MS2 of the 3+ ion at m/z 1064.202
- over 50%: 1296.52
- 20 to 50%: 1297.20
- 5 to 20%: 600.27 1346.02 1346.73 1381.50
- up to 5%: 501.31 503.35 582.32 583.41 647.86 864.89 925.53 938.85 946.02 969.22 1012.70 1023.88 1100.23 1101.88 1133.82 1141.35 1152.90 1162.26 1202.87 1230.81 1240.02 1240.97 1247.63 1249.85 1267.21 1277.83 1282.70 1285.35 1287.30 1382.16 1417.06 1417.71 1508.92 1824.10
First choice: GTEAAAVPEVELSDQPEN(+0.98)TFLHPIIQIDR
Certainty: uncertain, 45%
Alternative assignments: GTEAAAVPEVELSDQPENTFLHPIIQ(+0.98)IDR - outside chance, 20%; GTEAAAVPEVELSDQ(+0.98)PENTFLHPIIQIDR - outside chance, 15%
From protein: Thyroxine-binding globulin (SERPINA7, P05543) | Residues: 361-389 | Observed mass: 3189.584 Da
Fragment assignments (first sequence): y16 2+ = 969.22, y19 2+ +ELS = 1133.82, y22 2+ +PEV = 1296.52, y23 2+ +V = 1346.02, y24 2+ +A = 1381.50, y25 2+ +A = 1417.06, b7 = 600.27, b10 +PEV = 925.53, y22-H2O 2+ = 1287.30, b7-H2O = 582.32, b7-H2O M+1 = 583.41

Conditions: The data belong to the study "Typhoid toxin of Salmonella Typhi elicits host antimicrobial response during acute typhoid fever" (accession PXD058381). Source organism: Homo sapiens. Sample details: material: blood plasma, immunodepleted of 14 abundant proteins. The proteins underwent trypsin digestion. Instrument and fragmentation method: LTQ Orbitrap Elite, CID. MS2 resolution: low (0.5 m/z tolerance).